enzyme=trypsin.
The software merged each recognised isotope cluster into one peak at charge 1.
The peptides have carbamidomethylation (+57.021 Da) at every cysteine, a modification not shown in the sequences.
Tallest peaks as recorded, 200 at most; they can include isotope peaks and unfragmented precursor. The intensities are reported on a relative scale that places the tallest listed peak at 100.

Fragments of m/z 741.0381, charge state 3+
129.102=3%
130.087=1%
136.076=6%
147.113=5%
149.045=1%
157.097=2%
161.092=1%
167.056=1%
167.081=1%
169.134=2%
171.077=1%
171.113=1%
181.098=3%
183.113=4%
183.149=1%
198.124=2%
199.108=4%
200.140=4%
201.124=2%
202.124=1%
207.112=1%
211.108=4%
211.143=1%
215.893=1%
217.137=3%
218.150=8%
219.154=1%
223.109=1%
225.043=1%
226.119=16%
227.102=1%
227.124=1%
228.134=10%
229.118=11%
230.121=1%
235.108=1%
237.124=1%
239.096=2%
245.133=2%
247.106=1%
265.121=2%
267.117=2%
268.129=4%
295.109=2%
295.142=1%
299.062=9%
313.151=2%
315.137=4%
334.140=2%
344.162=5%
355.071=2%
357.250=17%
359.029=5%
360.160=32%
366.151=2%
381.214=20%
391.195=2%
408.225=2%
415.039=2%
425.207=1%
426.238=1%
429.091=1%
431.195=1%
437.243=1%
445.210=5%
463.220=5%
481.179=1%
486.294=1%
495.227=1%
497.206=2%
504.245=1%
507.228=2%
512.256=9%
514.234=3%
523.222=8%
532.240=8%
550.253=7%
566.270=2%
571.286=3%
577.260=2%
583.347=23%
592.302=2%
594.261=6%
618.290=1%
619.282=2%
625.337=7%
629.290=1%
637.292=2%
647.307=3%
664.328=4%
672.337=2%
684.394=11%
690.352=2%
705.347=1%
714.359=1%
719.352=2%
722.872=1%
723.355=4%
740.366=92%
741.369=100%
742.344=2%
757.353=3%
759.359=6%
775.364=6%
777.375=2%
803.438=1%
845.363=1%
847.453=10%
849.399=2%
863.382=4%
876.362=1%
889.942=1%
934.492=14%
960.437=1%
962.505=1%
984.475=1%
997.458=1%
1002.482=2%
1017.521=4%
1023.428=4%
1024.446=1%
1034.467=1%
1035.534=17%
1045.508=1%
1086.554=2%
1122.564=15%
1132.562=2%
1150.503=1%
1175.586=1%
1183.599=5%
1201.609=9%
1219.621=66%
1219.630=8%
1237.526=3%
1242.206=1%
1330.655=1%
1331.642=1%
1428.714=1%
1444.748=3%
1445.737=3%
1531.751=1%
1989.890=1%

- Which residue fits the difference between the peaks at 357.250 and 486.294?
  With a residue mass of 129.043, glutamate (E) matches the gap of 129.044.

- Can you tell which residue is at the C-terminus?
  K (lysine).

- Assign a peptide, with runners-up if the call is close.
  LNPTYTSPQPSTSYTPEPLK
Confidence: secure

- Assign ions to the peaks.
  y(1)-H2O (129.102); y(1)-NH3 (130.087); imm Y (136.076); y(1) (147.113); PT-CO internal (171.113); PT-H2O internal (181.098); PL-CO internal (183.149); PQ-CO internal (198.124); PT internal (199.108); a(2) (200.140); b(2)-NH3 (211.108); PL internal (211.143); PQ internal (226.119); PE internal (227.102); PQ internal 13C (227.124); b(2) (228.134); NPT-H2O internal (295.142); NPT internal (313.151); y(3) (357.250); b(4)-H2O (408.225); b(4) (426.238); PEPL internal (437.243); PTYT internal (463.220); y(4) (486.294); PTYTS internal (550.253); b(5)-H2O (571.286); y(5) (583.347); PTYTSP internal (647.307); b(6)-H2O (672.337); y(6) (684.394); b(6) (690.352); y(13)-NH3++ (714.359); y(13)++ (722.872); b(7)-H2O (759.359); b(7) (777.375); y(7) (847.453); y(16)-NH3++ (889.942); y(8) (934.492); b(9)-H2O (984.475); b(9) (1002.482); y(9)-H2O (1017.521); y(9) (1035.534); y(19)-H2O++ (1045.508); y(10) (1122.564); y(11)-H2O (1201.609); y(11) (1219.621); y(12)-NH3 (1330.655); y(13) (1444.748); y(14) (1531.751)

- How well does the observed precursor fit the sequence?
  m/z calculated: 741.0390. Resulting error: -1.2 ppm.

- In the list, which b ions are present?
  b2, b4, b6, b7 and b9.

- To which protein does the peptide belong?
  Uncharacterized protein LOC113507590 (LOC113507590, A0A7E5WZC1, Trichoplusia ni), residues 212 to 231.

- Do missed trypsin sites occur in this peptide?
  No missed cleavages.